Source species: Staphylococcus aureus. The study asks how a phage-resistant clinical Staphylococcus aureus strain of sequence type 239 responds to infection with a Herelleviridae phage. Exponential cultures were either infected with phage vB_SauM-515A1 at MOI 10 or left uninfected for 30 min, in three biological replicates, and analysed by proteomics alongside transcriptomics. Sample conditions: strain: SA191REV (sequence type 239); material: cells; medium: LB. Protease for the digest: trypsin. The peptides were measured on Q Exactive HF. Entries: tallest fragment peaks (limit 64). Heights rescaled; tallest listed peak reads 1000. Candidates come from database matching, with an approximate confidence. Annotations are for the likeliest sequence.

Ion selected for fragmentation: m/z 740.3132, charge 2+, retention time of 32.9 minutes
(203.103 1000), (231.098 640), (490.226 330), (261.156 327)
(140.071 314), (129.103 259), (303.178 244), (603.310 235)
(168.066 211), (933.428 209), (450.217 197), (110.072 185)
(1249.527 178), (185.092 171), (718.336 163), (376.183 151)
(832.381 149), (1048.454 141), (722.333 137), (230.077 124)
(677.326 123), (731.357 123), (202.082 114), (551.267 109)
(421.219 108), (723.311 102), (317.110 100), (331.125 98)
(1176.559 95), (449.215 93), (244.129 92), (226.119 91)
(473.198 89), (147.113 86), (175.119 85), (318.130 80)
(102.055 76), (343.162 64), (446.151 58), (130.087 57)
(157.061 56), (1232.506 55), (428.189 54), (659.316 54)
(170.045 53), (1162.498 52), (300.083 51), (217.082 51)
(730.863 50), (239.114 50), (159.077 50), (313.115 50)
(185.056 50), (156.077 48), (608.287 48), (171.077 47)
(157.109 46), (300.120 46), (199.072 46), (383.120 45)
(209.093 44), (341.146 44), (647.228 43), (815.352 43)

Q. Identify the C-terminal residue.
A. Lysine (K)

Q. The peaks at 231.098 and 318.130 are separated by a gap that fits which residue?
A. Gap 87.032: serine (S), residue mass 87.032.

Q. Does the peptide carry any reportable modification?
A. No reportable modification.

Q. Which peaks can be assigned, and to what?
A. {"E immonium": 102.055, "y1-H2O": 129.103, "y1-NH3": 130.087, "y1": 147.113, "int(ES-H2O)": 199.072, "int(SN)": 202.082, "a2": 203.103, "int(ES)": 217.082, "int(ND)": 230.077, "b2": 231.098, "y2-NH3": 244.129, "y2": 261.156, "b3-H2O": 300.120, "int(ESN-H2O)": 313.115, "int(SND)": 317.110, "b3": 318.130, "int(ESN)": 331.125, "int(NDL)": 343.162, "y3": 376.183, "int(ESND)": 446.151, "y4-NH3": 473.198, "y4": 490.226, "y5": 603.310, "y6": 718.336, "y7-NH3": 815.352, "y7": 832.381, "y8": 933.428, "y9": 1048.454, "y10": 1162.498, "y11-NH3": 1232.506, "y11": 1249.527}

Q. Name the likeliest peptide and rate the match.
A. TESNDTNDLNDNK [99%]

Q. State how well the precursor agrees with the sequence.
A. Error in ppm: -0.2 (calculated m/z 740.3133).

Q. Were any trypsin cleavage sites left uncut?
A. None present.

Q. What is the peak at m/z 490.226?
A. Ion y4 is the peak at m/z 490.226: the last 4 residues (NDNK), charge 1+.

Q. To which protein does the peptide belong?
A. Replication initiator protein A (LB359_13505, A0AAW4YAB3), residues 149 to 161; number of other genes with the same peptide: 2.